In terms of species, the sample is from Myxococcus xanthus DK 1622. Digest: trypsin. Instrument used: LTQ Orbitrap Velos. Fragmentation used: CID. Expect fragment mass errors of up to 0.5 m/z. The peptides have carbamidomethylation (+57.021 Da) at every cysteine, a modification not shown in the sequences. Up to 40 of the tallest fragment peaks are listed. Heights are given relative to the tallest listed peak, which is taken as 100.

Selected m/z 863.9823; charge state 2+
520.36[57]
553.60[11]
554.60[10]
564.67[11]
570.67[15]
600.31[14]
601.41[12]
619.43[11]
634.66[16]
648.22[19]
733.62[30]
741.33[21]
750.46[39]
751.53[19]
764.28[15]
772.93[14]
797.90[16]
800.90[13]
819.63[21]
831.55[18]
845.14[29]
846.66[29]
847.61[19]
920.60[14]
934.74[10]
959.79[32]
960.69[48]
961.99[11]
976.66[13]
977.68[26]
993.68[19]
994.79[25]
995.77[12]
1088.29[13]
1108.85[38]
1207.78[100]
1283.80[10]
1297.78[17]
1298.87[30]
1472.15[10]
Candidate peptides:
1) AALPAAAALGGMLVPAGLY (confidence 0.90)
Mods: none; Molecular formula: C80H131N19O21S; Bond coverage: 4 of 18; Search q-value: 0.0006; Taxon: Myxococcus xanthus; Neutral mass: 1725.950 Da; Order not shown by the fragments: A1-L9, G11-L13, P15-Y19
Peak assignments:
1207.78	b14
520.36	y5
750.46	b9
1108.85	b13
846.66	b11-H2O
977.68	y10
751.53	b9 isotope
847.61	b11-H2O isotope
920.60	y9
619.43	y6 or b8-H2O